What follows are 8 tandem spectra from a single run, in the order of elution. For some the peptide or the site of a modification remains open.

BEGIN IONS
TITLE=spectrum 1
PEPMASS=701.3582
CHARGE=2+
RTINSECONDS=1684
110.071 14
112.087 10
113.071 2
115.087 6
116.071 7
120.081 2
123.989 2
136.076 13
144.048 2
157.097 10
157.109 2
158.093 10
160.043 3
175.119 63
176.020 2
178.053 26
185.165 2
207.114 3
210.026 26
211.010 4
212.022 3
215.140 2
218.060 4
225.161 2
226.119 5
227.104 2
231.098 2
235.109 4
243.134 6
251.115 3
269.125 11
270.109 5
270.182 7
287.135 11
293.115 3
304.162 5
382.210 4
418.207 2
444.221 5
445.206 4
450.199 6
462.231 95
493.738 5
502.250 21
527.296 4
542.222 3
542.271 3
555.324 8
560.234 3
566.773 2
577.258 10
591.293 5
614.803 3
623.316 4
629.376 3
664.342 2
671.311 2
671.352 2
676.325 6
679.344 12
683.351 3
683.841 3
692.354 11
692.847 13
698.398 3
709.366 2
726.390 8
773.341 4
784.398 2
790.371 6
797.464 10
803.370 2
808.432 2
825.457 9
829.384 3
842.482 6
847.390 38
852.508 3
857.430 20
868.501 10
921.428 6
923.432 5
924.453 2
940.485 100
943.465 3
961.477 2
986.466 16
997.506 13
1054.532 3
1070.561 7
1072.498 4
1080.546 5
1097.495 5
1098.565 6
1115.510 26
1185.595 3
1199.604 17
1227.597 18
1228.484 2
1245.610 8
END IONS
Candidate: GVIERGNVDGTER (0.99)
Modified residues: none
Formula: C56H96N20O22
Calculated monoisotopic mass: 1400.7008 Da
Precursor error: +0.7 ppm
Share of listed intensity explained: 68%
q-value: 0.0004
Protein: Low-density lipoprotein receptor-related protein 2 (Lrp2, A2ARV4)
Residues the ladder does not order: G1-V2
Peaks accounted for: 112.087: immonium R-NH3; 157.097: b2; 157.109: y1-H2O; 158.093: y1-NH3; 175.119: y1; 215.140: internal-IE-CO; 231.098: internal-TE; 243.134: internal-IE; 270.182: b3; 287.135: y2-NH3; 304.162: y2; 444.221: y4-H2O; 445.206: y4-NH3; 462.231: y4; 493.738: y9-NH3++; 502.250: y9++; 555.324: b5; 560.234: y5-NH3; 566.773: y10++; 577.258: y5; 614.803: y11-NH3++; 623.316: y11++; 676.325: y6; 692.354: p-H2O++; 692.847: p-NH3++; 698.398: a7; 709.366: b7-NH3; 726.390: b7; 773.341: y7-NH3; 790.371: y7; 797.464: a8; 808.432: b8-NH3; 825.457: b8; 829.384: y8-H2O; 847.390: y8; 940.485: b9; 986.466: y9-NH3; 997.506: b10; 1070.561: a11; 1080.546: b11-H2O; 1098.565: b11; 1115.510: y10-NH3; 1199.604: a12; 1227.597: b12; 1245.610: y11

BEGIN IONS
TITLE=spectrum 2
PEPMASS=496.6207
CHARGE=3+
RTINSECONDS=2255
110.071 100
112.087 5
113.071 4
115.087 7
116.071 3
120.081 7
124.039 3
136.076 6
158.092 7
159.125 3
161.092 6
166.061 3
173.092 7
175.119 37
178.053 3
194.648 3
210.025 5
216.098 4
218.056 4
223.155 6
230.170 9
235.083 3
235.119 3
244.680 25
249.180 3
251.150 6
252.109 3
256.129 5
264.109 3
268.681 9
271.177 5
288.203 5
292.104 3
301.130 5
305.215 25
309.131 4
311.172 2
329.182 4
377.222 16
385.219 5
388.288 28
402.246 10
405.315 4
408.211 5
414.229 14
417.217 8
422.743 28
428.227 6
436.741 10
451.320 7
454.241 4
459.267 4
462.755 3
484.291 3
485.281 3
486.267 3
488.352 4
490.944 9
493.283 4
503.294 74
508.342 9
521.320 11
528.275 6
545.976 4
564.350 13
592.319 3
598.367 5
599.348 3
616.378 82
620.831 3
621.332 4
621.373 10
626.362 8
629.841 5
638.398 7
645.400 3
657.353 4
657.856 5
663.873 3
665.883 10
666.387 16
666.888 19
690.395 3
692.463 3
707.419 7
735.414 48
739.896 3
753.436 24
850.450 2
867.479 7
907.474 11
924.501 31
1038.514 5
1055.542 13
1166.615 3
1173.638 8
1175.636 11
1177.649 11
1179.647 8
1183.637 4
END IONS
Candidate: [+304.2071]-KMGNHLTNLR (0.70); or K[+304.2071]MGNHLTNLR (0.30)
These differ only in where the modification sits.
Peaks accounted for (first sequence): 110.071: immonium H; 112.087: immonium R-NH3; 158.092: y1-NH3; 175.119: y1; 216.098: internal-TN; 223.155: internal-HL-CO; 251.150: internal-HL; 252.109: internal-NH; 271.177: y2-NH3; 288.203: y2; 305.215: cleaved tag; 309.131: internal-GNH; 311.172: internal-LTN-H2O; 329.182: internal-LTN; 377.222: y6++; 385.219: y3-NH3; 402.246: y3; 405.315: a1; 428.227: b5-NH3++; 436.741: b5++; 454.241: y8-NH3++; 462.755: y8++; 485.281: y4-H2O; 486.267: y4-NH3; 490.944: p-NH3+++; 493.283: b6++; 503.294: y4; 528.275: y9++; 564.350: b2; 592.319: b8-NH3++; 598.367: y5-H2O; 599.348: y5-NH3; 616.378: y5; 621.373: b3; 707.419: a4; 735.414: b4; 753.436: y6; 850.450: y7-NH3; 867.479: y7; 907.474: y8-NH3; 924.501: y8; 1038.514: y9-NH3; 1055.542: y9

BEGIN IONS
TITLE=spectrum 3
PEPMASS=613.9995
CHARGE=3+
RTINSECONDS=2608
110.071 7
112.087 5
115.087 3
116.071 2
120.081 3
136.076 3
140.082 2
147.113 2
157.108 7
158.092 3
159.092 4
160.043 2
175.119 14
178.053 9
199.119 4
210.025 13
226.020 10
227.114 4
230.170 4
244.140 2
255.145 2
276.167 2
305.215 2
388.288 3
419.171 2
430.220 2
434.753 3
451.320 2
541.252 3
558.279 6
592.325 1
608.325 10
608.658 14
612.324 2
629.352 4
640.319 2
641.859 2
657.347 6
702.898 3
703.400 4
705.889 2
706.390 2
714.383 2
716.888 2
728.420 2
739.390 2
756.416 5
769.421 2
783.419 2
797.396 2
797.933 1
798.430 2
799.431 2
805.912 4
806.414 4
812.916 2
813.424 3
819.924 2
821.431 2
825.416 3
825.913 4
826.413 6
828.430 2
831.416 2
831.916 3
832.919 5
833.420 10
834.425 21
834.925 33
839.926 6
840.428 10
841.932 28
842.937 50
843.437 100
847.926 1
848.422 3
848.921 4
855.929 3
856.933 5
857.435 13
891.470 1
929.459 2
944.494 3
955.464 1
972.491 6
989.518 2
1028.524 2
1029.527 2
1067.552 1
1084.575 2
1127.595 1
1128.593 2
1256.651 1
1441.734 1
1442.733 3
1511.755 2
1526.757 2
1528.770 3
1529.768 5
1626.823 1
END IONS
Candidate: RSWQVVSEK[+304.2071]C[+57.0215]TR (0.99)
Modified residues: a TMTpro tag on K9 and carbamidomethylation on C10
Formula: C72[13C]7H131N23[15N]2O23S
Calculated monoisotopic mass: 1838.9746 Da
Precursor error: +1.1 ppm
Share of listed intensity explained: 24%
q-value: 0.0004
Protein: Titin (Ttn, A2ASS6)
Residues the ladder does not order: R1-S2, S7-E8
Peaks accounted for: 112.087: immonium R-NH3; 157.108: y1-H2O; 158.092: y1-NH3; 159.092: immonium W; 175.119: y1; 227.114: b2-NH3; 244.140: b2; 276.167: y2; 305.215: cleaved tag; 419.171: y3-NH3; 430.220: b3; 434.753: y4++; 541.252: b4-NH3; 558.279: b4; 592.325: y7++; 608.325: p-NH3+++; 608.658: p-NH3+++ M+1; 629.352: a5; 640.319: b5-NH3; 641.859: y8++; 657.347: b5; 702.898: b9++; 703.400: b9++ M+1; 705.889: y9++; 706.390: y9++ M+1; 728.420: a6; 739.390: b6-NH3; 756.416: b6; 826.413: b7-NH3; 944.494: a8; 955.464: b8-NH3; 972.491: b8; 1067.552: y6-NH3; 1084.575: y6

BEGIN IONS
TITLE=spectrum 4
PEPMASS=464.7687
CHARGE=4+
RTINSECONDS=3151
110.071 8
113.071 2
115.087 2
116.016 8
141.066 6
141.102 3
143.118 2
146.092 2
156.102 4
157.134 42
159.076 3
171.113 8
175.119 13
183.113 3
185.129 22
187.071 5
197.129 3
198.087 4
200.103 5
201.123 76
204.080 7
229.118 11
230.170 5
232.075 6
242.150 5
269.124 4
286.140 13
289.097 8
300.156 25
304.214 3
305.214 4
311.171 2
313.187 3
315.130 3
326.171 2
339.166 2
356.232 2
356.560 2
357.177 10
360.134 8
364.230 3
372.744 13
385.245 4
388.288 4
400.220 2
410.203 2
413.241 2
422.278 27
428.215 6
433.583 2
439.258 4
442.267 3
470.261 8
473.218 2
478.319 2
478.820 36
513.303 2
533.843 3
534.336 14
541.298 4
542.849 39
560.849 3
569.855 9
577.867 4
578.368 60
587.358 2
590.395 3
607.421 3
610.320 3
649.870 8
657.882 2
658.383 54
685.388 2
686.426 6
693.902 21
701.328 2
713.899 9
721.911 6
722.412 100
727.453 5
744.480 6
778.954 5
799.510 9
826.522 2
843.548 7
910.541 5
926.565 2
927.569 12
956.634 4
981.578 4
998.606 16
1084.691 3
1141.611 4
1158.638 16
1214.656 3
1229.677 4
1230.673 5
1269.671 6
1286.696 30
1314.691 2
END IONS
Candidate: LADIGAC[+57.0215]AQIVHK[+304.2071]R (0.99)
Modified residues: carbamidomethylation on C7 and a TMTpro tag on K13
Formula: C74[13C]7H139N23[15N]2O22S
Calculated monoisotopic mass: 1855.0423 Da
Precursor error: +1.8 ppm
Share of listed intensity explained: 77%
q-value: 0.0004
Protein: Cystathionine gamma-lyase (Cth, Q8VCN5)
Residues the ladder does not order: L1-A2
Peaks accounted for: 110.071: immonium H; 143.118: internal-IG-CO; 157.134: a2; 159.076: internal-AD-CO; 171.113: internal-IG; 175.119: y1; 185.129: b2; 187.071: internal-AD; 200.103: internal-AQ; 201.123: internal-DI-CO; 204.080: internal-AC[+57.0215]-CO; 229.118: internal-DI; 232.075: internal-AC[+57.0215]; 242.150: internal-QI; 286.140: internal-DIG; 289.097: internal-GAC[+57.0215]; 300.156: b3; 304.214: y2++; 305.214: cleaved tag; 313.187: internal-AQI; 357.177: internal-ADIG; 360.134: internal-C[+57.0215]AQ; 364.230: y3-NH3++; 372.744: y3++; 385.245: a4; 413.241: b4; 422.278: y4++; 439.258: y8+++; 442.267: a5; 470.261: b5; 473.218: internal-C[+57.0215]AQI; 478.820: y5++; 513.303: a6; 534.336: y6-NH3++; 541.298: b6; 542.849: y6++; 569.855: y7-NH3++; 578.368: y7++; 590.395: y2-NH3; 607.421: y2; 649.870: y8-NH3++; 658.383: y8++; 685.388: y9-NH3++; 693.902: y9++; 701.328: b7; 713.899: y10-NH3++; 722.412: y10++; 727.453: y3-NH3; 744.480: y3; 778.954: y11++; 826.522: y4-NH3; 843.548: y4; 956.634: y5; 1084.691: y6

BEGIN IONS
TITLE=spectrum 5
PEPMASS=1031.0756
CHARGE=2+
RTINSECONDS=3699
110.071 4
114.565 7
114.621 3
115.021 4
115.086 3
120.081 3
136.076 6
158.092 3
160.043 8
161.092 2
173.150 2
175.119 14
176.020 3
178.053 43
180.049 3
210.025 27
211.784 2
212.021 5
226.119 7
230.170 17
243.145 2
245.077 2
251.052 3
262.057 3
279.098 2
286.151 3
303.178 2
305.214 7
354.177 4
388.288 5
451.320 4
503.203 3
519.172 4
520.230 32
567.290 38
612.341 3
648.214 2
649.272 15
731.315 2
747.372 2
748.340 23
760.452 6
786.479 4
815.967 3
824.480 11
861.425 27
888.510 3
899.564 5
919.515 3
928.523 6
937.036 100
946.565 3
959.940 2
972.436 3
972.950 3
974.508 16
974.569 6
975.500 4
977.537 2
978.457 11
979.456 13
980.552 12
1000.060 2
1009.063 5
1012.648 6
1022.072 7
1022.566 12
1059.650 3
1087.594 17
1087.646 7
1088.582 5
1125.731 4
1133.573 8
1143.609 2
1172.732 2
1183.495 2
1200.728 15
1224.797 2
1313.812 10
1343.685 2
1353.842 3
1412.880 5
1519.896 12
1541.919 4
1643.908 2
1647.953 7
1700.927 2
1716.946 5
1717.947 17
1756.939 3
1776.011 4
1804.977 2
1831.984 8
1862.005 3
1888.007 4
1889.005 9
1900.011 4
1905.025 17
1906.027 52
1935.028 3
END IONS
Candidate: TSPQQK[+304.2071]LIIVEGC[+57.0215]QR (0.99)
Modified residues: a TMTpro tag on K6 and carbamidomethylation on C13
Formula: C82[13C]7H154N24[15N]2O27S
Calculated monoisotopic mass: 2060.1373 Da
Precursor error: -0.3 ppm
Share of listed intensity explained: 50%
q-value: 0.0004
Residues the ladder does not order: G12-C13
Peaks accounted for: 158.092: y1-NH3; 161.092: a2; 175.119: y1; 226.119: internal-PQ; 286.151: y2-NH3; 303.178: y2; 305.214: cleaved tag; 354.177: internal-PQQ; 503.203: y4-NH3; 520.230: y4; 649.272: y5; 731.315: y6-NH3; 748.340: y6; 760.452: y10++; 786.479: internal-PQQK[+304.2071]; 815.967: y11-NH3++; 824.480: y11++; 861.425: y7; 888.510: y12++; 899.564: internal-PQQK[+304.2071]L; 928.523: y13-NH3++; 937.036: y13++; 974.508: y8; 980.552: y14++; 1012.648: internal-PQQK[+304.2071]LI; 1022.072: p-H2O++; 1022.566: p-NH3++; 1059.650: a7; 1087.594: y9; 1087.646: b7; 1172.732: a8; 1200.728: b8; 1313.812: b9; 1412.880: b10; 1519.896: y10; 1541.919: b11; 1647.953: y11; 1776.011: y12

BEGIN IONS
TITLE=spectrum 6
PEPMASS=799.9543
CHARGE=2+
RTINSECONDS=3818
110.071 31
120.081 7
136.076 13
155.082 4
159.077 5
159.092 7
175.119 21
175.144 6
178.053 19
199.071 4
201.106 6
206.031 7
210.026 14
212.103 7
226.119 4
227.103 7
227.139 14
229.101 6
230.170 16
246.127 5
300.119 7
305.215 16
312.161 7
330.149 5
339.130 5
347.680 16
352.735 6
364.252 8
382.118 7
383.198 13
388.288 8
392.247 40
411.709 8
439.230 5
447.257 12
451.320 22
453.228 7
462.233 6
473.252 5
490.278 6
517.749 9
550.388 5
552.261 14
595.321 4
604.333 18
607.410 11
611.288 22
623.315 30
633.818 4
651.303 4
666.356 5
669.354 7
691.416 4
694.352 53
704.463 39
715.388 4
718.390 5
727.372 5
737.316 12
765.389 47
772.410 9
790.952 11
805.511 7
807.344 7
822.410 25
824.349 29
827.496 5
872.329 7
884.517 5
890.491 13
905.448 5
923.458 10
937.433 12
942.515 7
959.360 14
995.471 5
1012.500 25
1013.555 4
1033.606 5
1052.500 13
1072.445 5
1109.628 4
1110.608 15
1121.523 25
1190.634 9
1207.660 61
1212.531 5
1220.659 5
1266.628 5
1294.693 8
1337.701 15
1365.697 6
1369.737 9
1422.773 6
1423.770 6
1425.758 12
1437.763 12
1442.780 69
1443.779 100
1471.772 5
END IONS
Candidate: [+304.2071]-SPPAGLGPQPAFR (0.99)
Modified residues: a TMTpro tag on the N-terminus
Formula: C67[13C]7H116N18[15N]2O19
Calculated monoisotopic mass: 1597.8901 Da
Precursor error: +2.5 ppm
Share of listed intensity explained: 19%
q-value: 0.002
Protein: Plexin-A1 (Plxna1, P70206)
Residues the ladder does not order: G5-L6, P8-Q9, P10-F12
Peaks accounted for: 120.081: immonium F; 175.119: y1; 305.215: cleaved tag; 364.252: a1; 392.247: b1; 473.252: y4-NH3; 490.278: y4; 604.333: y12++; 715.388: y6; 772.410: y7; 790.952: p-H2O++; 827.496: b6; 884.517: b7; 942.515: y9; 1013.555: y10; 1109.628: b9; 1110.608: y11; 1190.634: y12-NH3; 1207.660: y12

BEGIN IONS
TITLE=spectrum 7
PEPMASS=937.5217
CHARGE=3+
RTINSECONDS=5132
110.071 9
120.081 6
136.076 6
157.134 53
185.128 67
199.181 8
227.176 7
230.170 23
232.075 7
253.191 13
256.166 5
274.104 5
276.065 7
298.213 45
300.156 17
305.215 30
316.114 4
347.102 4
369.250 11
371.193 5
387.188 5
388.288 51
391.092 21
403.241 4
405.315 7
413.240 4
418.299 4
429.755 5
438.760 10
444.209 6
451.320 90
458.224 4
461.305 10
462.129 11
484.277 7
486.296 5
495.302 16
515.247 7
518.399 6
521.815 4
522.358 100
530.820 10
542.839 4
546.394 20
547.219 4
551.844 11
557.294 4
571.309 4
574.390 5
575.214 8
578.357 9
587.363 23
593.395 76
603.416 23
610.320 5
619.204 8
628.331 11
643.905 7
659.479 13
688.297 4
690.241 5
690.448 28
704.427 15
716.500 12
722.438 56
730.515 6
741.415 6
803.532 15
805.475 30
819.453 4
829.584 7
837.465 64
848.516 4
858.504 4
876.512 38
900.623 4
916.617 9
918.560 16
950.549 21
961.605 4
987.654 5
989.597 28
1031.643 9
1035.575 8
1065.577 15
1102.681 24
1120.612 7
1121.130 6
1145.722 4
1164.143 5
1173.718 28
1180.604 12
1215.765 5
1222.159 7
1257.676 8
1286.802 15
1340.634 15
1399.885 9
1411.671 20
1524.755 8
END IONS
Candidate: ALIADSGLK[+304.2071]ILAC[+57.0215]DDLDEAAK[+304.2071] (0.99)
Modified residues: a TMTpro tag on K9, carbamidomethylation on C13 and a TMTpro tag on K21
Formula: C110[13C]14H210N26[15N]4O40S
Calculated monoisotopic mass: 2809.5392 Da
Precursor error: +1.4 ppm
Share of listed intensity explained: 68%
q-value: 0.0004
Protein: Succinate--CoA ligase [ADP-forming] subunit beta, mitochondrial (Sucla2, Q9Z2I9)
Residues the ladder does not order: A1-L2
Peaks accounted for: 157.134: a2; 185.128: b2; 199.181: internal-LI-CO; 227.176: internal-LI; 232.075: internal-AC[+57.0215]; 274.104: internal-ADS; 276.065: internal-C[+57.0215]D; 298.213: b3; 300.156: internal-IAD; 305.215: cleaved tag; 316.114: internal-DEA; 347.102: internal-AC[+57.0215]D; 369.250: b4; 387.188: internal-IADS; 391.092: internal-C[+57.0215]DD; 413.240: internal-LIAD; 451.320: y1; 462.129: internal-AC[+57.0215]DD; 484.277: b5; 518.399: internal-LK[+304.2071]-CO; 522.358: y2; 546.394: internal-LK[+304.2071]; 571.309: b6; 578.357: b9-H2O++; 587.363: b9++; 593.395: y3; 603.416: internal-GLK[+304.2071]; 610.320: b7-H2O; 628.331: b7; 643.905: b10++; 659.479: internal-LK[+304.2071]I; 690.448: internal-SGLK[+304.2071]; 704.427: y4-H2O; 716.500: internal-GLK[+304.2071]I; 722.438: y4; 730.515: internal-K[+304.2071]ILA; 741.415: b8; 819.453: y5-H2O; 837.465: y5; 950.549: y6; 1035.575: y13++; 1065.577: y7; 1145.722: a9; 1164.143: y16++; 1173.718: b9; 1180.604: y8; 1286.802: b10; 1340.634: y9; 1399.885: b11; 1411.671: y10; 1524.755: y11

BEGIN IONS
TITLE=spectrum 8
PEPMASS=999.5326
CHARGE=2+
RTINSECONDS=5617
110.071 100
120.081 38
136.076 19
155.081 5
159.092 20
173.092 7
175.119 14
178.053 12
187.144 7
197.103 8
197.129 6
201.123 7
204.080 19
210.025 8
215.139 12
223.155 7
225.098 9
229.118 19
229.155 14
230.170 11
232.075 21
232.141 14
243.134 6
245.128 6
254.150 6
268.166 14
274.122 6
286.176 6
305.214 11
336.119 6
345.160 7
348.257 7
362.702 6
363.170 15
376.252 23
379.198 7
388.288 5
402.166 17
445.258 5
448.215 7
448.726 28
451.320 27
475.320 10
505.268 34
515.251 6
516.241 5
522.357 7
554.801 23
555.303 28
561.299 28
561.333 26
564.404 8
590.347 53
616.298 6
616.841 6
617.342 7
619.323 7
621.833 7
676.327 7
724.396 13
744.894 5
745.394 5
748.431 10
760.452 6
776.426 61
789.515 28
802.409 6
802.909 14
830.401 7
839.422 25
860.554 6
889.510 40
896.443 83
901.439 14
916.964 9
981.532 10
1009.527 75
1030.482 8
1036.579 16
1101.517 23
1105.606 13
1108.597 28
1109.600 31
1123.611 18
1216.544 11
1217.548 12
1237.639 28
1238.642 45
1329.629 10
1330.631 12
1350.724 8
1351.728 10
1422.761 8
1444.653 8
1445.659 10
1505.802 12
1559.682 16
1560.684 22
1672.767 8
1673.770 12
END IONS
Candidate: [+304.2071]-AGQYDGLVELATIC[+57.0215]AL (0.99)
Modified residues: a TMTpro tag on the N-terminus and carbamidomethylation on C14
Formula: C82[13C]7H145N19[15N]2O28S
Calculated monoisotopic mass: 1997.0464 Da
Precursor error: +2.1 ppm
Share of listed intensity explained: 27%
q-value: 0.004
Protein: Sarcoplasmic/endoplasmic reticulum calcium ATPase 1 (Atp2a1, Q8R429)
Residues the ladder does not order: G2-Q3, A11-I13, C14-L16
Peaks accounted for: 136.076: immonium Y; 268.166: internal-LAT-H2O; 286.176: internal-LAT; 305.214: cleaved tag; 336.119: internal-YDG; 345.160: y3-H2O; 348.257: a1; 363.170: y3; 376.252: b1; 561.333: b3; 724.396: b4; 839.422: b5; 896.443: b6; 981.532: a7; 1009.527: b7; 1108.597: b8; 1109.600: b8 M+1; 1237.639: b9; 1350.724: b10; 1351.728: b10 M+1

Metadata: The study's record names Acyrthosiphon pisum and Mus musculus. Sample conditions: material: tissue membrane protein fraction (pooled TMT mix of six tissues); tmt channels: kidney, heart, brain, liver, brown adipose tissue, white adipose tissue (2 replicates each), tissue mixture; extract: SDC-ACE enriched de-palmitoylated peptides; method: TMTpro labelling, high pH RP fractionation, Orbitrap Exploris 480, HCD; fraction: high pH fraction 05. Digest: trypsin. Fragmentation technique: HCD.